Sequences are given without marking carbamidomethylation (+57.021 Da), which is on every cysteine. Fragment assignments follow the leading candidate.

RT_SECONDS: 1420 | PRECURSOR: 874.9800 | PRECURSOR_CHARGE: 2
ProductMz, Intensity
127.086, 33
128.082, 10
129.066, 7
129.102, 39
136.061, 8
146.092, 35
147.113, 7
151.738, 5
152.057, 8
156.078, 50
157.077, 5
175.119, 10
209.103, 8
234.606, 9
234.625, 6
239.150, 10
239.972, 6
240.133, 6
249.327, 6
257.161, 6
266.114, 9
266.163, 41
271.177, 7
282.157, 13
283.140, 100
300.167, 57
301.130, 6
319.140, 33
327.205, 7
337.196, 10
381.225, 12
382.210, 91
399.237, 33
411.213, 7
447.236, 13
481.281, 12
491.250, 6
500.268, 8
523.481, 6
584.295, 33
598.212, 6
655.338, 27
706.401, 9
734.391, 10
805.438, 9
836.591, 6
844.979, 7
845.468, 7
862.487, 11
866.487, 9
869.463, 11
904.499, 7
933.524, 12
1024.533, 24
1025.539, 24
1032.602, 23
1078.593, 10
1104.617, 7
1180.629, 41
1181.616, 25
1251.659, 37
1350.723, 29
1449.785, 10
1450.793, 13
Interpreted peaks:
| m/z | ion |
|---|---|
| 129.07 | internal AG |
| 156.08 | y1 |
| 209.10 | internal AH |
| 266.16 | internal HK |
| 282.16 | b2-H2O |
| 283.14 | b2-NH3 |
| 300.17 | b2 |
| 301.13 | y2-H2O |
| 319.14 | y2 |
| 327.21 | internal VVAG |
| 337.20 | internal AHK |
| 381.23 | b3-H2O |
| 382.21 | b3-NH3 |
| 399.24 | b3 |
| 447.24 | y3 |
| 481.28 | b4-NH3 |
| 584.30 | y4 |
| 655.34 | y5 |
| 1024.53 | y9 |
| 1025.54 | y9+i |
| 1180.63 | y11 |
| 1251.66 | y12 |
| 1350.72 | y13 |
| 1449.79 | y14 |
| 1450.79 | y14+i |
Candidates:
* (+43.01)-QKVVAGVANALAHKYH (prob. 99%)
Modifications: carbamylation on the N-terminus
Formula: C78H125N25O21
Monoisotopic mass: 1747.9482 Da
Mass error: -1.6 ppm
Share of listed intensity explained: 64%
Order taken from the database: Q1-K2, G6-V7, A8-L11

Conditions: The biological material was derived from Homo sapiens. Sample details: material: lung tissue; clinical group: adjacent non-tumor lung; method: label-free LC-MS/MS, Q Exactive, basic reversed-phase fractionation; fraction: bRPLC fraction 05. Fragmentation | HCD.